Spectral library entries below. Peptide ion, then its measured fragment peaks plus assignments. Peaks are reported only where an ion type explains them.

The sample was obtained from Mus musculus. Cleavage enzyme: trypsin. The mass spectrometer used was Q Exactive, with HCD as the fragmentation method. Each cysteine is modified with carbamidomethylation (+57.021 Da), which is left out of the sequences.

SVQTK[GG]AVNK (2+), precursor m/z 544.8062
84.04 4 immonium Q-NH3
84.08 18 immonium K-NH3
87.06 3 immonium N
101.07 34 immonium Q
129.10 18 y1-H2O
147.11 6 y1
159.11 100 a2
187.11 28 b2
261.15 19 y2
315.17 5 b3
360.22 4 y3
414.73 18 b7++
431.26 13 y4
442.75 30 y7-H2O++
443.24 30 y7-NH3++
673.40 5 y5
774.45 33 y6
885.47 15 y7-NH3
902.51 29 y7
How sure: 0.99

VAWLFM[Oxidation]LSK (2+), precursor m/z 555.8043
84.08 34 immonium K-NH3
86.10 100 immonium L/I
120.08 28 immonium F
129.10 24 y1-H2O
130.09 8 y1-NH3
143.12 26 a2
147.11 6 y1
159.09 57 immonium W
171.11 15 b2
173.13 23 internal-LS-CO
201.12 20 internal-LS
234.14 5 y2
258.12 5 internal-AW
357.19 6 b3
462.24 7 y7-NH3++
494.26 6 y4
577.34 8 y5-CH4SO
641.33 22 y5
690.42 9 y6-CH4SO
754.41 24 y6
940.49 6 y7
How sure: 0.99

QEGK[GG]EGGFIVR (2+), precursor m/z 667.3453
120.08 3 immonium F
175.12 28 y1
230.11 5 a2
240.10 5 b2-H2O
241.08 4 b2-NH3
257.16 3 y2-NH3
258.11 2 b2
274.19 10 y2
387.27 4 y3
510.28 5 y8++
538.79 5 y9++
540.24 8 b4-NH3
591.36 5 y5
648.38 49 y6
658.34 100 precursor-H2O++
669.28 4 b5-NH3
777.42 42 y7
1076.58 29 y9
How sure: 0.99

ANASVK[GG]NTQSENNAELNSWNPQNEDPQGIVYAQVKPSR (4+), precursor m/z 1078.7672
326.14 9 b4-H2O
340.16 5 internal-NPQ
344.16 4 b4
359.20 30 y3
425.21 11 b5-H2O
487.30 16 y4
524.30 4 y9++
584.23 27 internal-PQNED
586.37 3 y5
676.01 18 y18+++
685.36 12 b6
714.42 9 y6
721.91 18 y13++
779.42 4 y14++
785.46 10 y7
843.94 4 y15++
900.96 11 y16++
948.53 15 y8
993.95 4 b18++
1005.01 10 y18-NH3++
1013.52 100 y18++
1028.51 9 b9
1047.60 14 y9
1062.03 5 y19-NH3++
1070.54 27 y19++
1163.58 13 y20++
1217.70 4 y11
1264.11 10 y22++
1320.66 10 y23++
1358.62 4 b12
1442.81 41 y13
1557.84 4 y14
1672.75 7 b15
How sure: 0.99

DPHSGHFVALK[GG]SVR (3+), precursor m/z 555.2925
120.08 80 immonium F
175.12 14 y1
185.09 8 a2
235.12 13 internal-PH
316.13 16 b6++
358.72 12 y5++
361.22 21 y3
389.67 26 b7++
394.24 8 y6++
419.18 13 internal-HSGH
439.20 13 b8++
484.60 21 y12+++
516.23 17 internal-PHSGH
516.95 34 y13+++
603.35 39 y4
631.26 23 b6
657.86 14 y11++
716.44 41 y5
726.40 17 y12++
787.48 100 y6
886.55 28 y7
1033.61 11 y8
How sure: 0.99